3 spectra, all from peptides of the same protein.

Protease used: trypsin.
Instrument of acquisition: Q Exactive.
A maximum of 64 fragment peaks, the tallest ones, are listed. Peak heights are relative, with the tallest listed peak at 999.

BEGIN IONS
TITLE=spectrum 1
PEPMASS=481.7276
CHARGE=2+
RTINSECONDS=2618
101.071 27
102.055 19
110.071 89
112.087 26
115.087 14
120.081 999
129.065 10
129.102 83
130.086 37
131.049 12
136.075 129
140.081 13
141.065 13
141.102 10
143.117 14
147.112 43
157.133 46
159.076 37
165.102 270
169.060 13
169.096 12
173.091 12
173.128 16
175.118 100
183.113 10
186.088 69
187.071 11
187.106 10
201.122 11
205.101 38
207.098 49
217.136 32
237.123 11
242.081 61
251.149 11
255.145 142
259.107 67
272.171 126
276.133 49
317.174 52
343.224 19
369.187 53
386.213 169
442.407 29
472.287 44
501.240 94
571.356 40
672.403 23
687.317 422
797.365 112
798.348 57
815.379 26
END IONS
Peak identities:
| m/z | ion |
|---|---|
| 101.071 | Q immonium |
| 112.087 | R-NH3 immonium |
| 120.081 | F immonium |
| 175.118 | y1 |
| 255.145 | y2-NH3 |
| 259.107 | b2-NH3 |
| 272.171 | y2 |
| 276.133 | b2 |
| 369.187 | y3-NH3 |
| 386.213 | y3 |
| 501.240 | y4 |
| 687.317 | y5 |
| 797.365 | y6-H2O |
| 798.348 | y6-NH3 |
| 815.379 | y6 |
First choice: FQWDNPR [99%]

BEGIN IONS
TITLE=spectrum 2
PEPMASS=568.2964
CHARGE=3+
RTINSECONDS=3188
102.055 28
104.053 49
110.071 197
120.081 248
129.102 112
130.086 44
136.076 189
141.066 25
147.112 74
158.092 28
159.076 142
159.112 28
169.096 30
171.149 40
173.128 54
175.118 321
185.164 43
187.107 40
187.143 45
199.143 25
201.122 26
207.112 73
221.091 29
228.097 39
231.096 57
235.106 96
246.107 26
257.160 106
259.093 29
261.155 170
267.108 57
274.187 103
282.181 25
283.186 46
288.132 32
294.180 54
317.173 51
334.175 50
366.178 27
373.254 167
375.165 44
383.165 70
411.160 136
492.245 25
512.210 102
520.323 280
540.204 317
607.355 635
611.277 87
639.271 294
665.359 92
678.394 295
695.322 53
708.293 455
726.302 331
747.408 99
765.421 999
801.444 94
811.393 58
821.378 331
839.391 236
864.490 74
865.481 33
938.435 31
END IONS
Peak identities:
| m/z | ion |
|---|---|
| 102.055 | E immonium |
| 110.071 | H immonium |
| 120.081 | F immonium |
| 141.066 | int(SA-H2O) |
| 158.092 | y1-NH3 |
| 159.076 | int(SA) |
| 159.112 | int(VS-CO) |
| 169.096 | int(VS-H2O) |
| 171.149 | int(VV-CO) |
| 173.128 | int(SL-CO) |
| 175.118 | y1 |
| 187.107 | int(VS) |
| 199.143 | int(VV) |
| 201.122 | int(SL) |
| 207.112 | int(SF-CO) |
| 235.106 | int(SF) |
| 246.107 | a3 |
| 257.160 | y2-NH3 |
| 267.108 | int(EH) |
| 274.187 | y2 |
| 334.175 | int(SFV) |
| 366.178 | int(HEV) |
| 373.254 | y3 |
| 383.165 | a4 |
| 411.160 | b4 |
| 512.210 | a5 |
| 520.323 | y4 |
| 540.204 | b5 |
| 607.355 | y5 |
| 611.277 | a6 |
| 639.271 | b6 |
| 678.394 | y6 |
| 708.293 | b7-H2O |
| 726.302 | b7 |
| 747.408 | y7-H2O |
| 765.421 | y7 |
| 811.393 | a8 |
| 821.378 | b8-H2O |
| 839.391 | b8 |
| 864.490 | y8 |
First choice: SGEHEVSLVSASFVVR [99%]

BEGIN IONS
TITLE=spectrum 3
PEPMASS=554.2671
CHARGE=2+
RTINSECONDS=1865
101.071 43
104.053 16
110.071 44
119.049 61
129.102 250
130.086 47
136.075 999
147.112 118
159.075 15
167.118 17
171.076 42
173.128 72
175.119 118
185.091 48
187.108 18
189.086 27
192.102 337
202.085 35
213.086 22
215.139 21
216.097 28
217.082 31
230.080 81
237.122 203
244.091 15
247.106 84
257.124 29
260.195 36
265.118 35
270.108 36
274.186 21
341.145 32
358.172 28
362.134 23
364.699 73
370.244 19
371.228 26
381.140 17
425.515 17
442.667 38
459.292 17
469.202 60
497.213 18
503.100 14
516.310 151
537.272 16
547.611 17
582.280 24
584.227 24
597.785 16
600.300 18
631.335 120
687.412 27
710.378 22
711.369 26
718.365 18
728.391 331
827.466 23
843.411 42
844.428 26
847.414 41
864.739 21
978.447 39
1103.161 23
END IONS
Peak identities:
| m/z | ion |
|---|---|
| 101.071 | Q immonium |
| 129.102 | y1-H2O |
| 130.086 | y1-NH3 |
| 136.075 | Y immonium |
| 147.112 | y1 |
| 185.091 | int(DP-CO) |
| 189.086 | int(TD-CO) |
| 213.086 | int(DP) |
| 217.082 | int(TD) |
| 237.122 | a2 |
| 244.091 | int(DGA) |
| 247.106 | b2-H2O |
| 257.124 | int(GAQ) |
| 260.195 | y2 |
| 265.118 | b2 |
| 270.108 | int(PDG) |
| 341.145 | int(PDGA) |
| 362.134 | b3-H2O |
| 364.699 | y7^2 |
| 370.244 | y3-H2O |
| 371.228 | y3-NH3 |
| 459.292 | y4 |
| 469.202 | int(PDGAQ) |
| 516.310 | y5 |
| 631.335 | y6 |
| 710.378 | y7-H2O |
| 711.369 | y7-NH3 |
| 728.391 | y7 |
| 843.411 | y8 |
First choice: YTDPDGAQLK [99%]

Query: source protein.
D-alanine--D-alanine ligase (ddl, A0AA87NQE6, Treponema medium).

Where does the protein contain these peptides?
SGEHEVSLVSASFVVR (11-26), FQWDNPR (160-166), YTDPDGAQLK (261-270).

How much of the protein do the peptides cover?
Together they cover 33 out of 367 residues (9%).